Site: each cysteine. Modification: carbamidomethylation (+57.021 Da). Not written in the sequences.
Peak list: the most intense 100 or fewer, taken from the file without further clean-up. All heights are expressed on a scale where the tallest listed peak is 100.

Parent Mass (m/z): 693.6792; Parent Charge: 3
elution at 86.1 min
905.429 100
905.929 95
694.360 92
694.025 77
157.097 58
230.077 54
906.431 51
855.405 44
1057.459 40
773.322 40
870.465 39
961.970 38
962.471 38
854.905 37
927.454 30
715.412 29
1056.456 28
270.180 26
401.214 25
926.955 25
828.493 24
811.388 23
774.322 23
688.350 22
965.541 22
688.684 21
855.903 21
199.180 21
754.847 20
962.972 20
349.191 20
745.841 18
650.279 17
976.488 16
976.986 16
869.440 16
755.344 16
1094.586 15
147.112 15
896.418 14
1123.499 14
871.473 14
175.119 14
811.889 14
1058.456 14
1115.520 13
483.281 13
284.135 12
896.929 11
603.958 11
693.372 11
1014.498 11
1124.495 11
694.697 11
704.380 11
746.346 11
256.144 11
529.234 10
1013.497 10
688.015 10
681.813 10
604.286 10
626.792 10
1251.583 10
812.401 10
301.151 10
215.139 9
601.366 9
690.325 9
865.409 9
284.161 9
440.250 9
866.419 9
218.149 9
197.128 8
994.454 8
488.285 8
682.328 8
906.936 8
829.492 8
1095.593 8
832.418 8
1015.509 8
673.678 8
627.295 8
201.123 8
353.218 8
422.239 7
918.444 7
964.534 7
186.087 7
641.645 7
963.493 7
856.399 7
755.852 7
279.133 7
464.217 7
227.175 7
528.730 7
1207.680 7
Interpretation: (+43.01)-IITSIEQKEESKGEDMAK 85%
Mods: carbamylation on the N-terminus | Chemical formula: C86H147N23O34S | Theoretical neutral mass: 2078.0202 Da | Error: -2.1 ppm | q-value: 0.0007 | Source protein: 14-3-3 domain-containing protein (NEMVEDRAFT_v1g104509, A7S4S2) | Location: 62-79 | Neutral mass: 2078.016 Da | Order taken from the database: S11-K12, G13-E14
Identified fragments: 905.43 y16++, 905.93 y16++ M+1, 157.10 b1, 906.43 y16++ M+2, 855.41 y15++ M+1, 961.97 y17++, 962.47 y17++ M+1, 854.91 y15++, 270.18 b2, 811.39 y14++, 855.90 y15++ M+2, 754.85 y13++, 962.97 y17++ M+2, 349.19 y3, 745.84 y13-H2O++, 650.28 y6, 755.34 y13++ M+1, 147.11 y1, 896.42 y16-H2O++, 1123.50 y10, 811.89 y14++ M+1, 603.96 y16+++, 1124.50 y10 M+1, 746.35 y13-H2O++ M+1, 681.81 y12-NH3++, 1251.58 y11, 690.33 y12++, 865.41 y8, 440.25 b4-H2O, 866.42 y8 M+1, 218.15 y2, 994.45 y9, 906.94 y16++ M+3, 201.12 y2-NH3, 353.22 b3-H2O, 641.65 y17+++, 856.40 y15++ M+3, 755.85 y13++ M+2, 464.22 y4

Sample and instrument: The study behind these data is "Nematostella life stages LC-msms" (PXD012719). Sample source (organism): Nematostella vectensis. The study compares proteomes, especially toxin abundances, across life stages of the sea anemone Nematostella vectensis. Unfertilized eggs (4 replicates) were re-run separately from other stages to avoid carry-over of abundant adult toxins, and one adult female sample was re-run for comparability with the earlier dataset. The peptides result from digestion with trypsin. The instrument was Q Exactive, and the fragmentation method was HCD.